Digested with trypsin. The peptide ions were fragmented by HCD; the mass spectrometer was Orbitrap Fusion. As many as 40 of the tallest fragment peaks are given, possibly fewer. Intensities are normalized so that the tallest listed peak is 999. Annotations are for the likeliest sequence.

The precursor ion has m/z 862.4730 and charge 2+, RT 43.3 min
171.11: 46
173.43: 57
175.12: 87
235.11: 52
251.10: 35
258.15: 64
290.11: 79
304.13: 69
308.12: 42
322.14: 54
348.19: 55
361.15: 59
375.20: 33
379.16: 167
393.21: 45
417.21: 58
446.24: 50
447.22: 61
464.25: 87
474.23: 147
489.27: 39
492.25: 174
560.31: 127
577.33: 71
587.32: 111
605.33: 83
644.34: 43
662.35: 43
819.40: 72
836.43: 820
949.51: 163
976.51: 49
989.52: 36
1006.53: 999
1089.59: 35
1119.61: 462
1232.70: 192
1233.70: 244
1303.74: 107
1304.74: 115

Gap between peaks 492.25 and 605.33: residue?
Difference 113.08, in line with leucine or isoleucine (L/I) (residue mass 113.08).

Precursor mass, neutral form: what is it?
The expression (m/z − 1.00728) × 2 evaluates to 1722.931 Da.

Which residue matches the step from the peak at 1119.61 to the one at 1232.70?
The observed gap, 113.09, agrees with the residue mass of leucine or isoleucine (L/I), 113.08.

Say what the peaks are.
- 1006.53: y(9)
- 836.43: y(7)
- 1119.61: y(10)
- 1233.70: y(11) M+1
- 1232.70: y(11)
- 492.25: b(5)
- 379.16: int(SYQ)
- 949.51: y(8)
- 474.23: b(5)-H2O
- 560.31: y(10)^2+
- 1304.74: y(12) M+1
- 587.32: b(6)-H2O
- 1303.74: y(12)
- 464.25: a(5)
- 175.12: y(1)
- 605.33: b(6)
- 290.11: int(GSY-H2O)
- 819.40: y(7)-NH3
- 577.33: a(6)
- 304.13: int(SYA-H2O)
- 258.15: b(3)
- 361.15: int(SYQ-H2O)
- 348.19: int(YAL)
- 322.14: int(SYA)
- 235.11: int(YA)
- 171.11: b(2)
- 308.12: int(GSY)
- 251.10: int(SY)

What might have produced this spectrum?
LGSYALIGLPSSYQVR (almost certain, 99%)

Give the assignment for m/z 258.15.
Peak m/z 258.15 -> b(3): the first 3 residues (LGS), charge 1+.

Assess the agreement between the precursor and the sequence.
The expected m/z is 862.4725, making the error +0.6 ppm.

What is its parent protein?
3-isopropylmalate dehydratase (BVRB_006300, A0A0J8DXQ5, Beta vulgaris), residues 111 to 126.